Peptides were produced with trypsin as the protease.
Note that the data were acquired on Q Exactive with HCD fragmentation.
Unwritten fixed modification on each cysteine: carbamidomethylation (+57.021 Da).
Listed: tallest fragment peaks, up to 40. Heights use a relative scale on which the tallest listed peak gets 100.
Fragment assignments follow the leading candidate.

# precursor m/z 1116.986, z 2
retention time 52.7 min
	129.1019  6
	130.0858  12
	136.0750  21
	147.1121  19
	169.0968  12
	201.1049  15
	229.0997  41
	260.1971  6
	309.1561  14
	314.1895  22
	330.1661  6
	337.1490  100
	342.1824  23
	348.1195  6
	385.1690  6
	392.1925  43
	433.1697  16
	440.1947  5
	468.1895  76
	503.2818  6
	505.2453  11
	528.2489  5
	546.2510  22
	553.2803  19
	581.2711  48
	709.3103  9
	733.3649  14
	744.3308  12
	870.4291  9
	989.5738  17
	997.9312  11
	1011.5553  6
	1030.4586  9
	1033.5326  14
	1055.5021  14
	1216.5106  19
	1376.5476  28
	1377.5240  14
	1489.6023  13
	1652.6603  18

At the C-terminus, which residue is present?
Lysine, i.e. K.

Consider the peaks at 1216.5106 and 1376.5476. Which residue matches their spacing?
The spacing of 160.0370 matches cysteine (C) with carbamidomethylation, whose residue mass is 160.0306.

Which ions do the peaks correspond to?
147.1121 is y1, 260.1971 is y2, 503.2818 is y4, 733.3649 is y6, 870.4291 is y7, 1030.4586 is y8, 1216.5106 is y10, 1376.5476 is y11, 337.1490 is b3, 468.1895 is b4, 581.2711 is b5, 744.3308 is b6, 129.1019 is y1-H2O, 130.0858 is y1-NH3, 309.1561 is a3, 440.1947 is a4, 553.2803 is a5, 201.1049 is PM-CO internal, 229.0997 is PM internal, 342.1824 is PMI internal, 505.2453 is PMIY internal, 136.0750 is immonium Y

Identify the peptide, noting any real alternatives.
[Gln->pyro-Glu]-QQPMIYICGECHTENEIK, confident

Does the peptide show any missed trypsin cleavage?
It has none.

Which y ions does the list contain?
y1, y2, y4, y6, y7, y8, y10 and y11.

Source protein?
DNA-directed RNA polymerases I, II, and III subunit RPABC4 (POLR2K, P53803), residues 12 to 29.

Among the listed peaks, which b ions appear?
b3, b4, b5 and b6.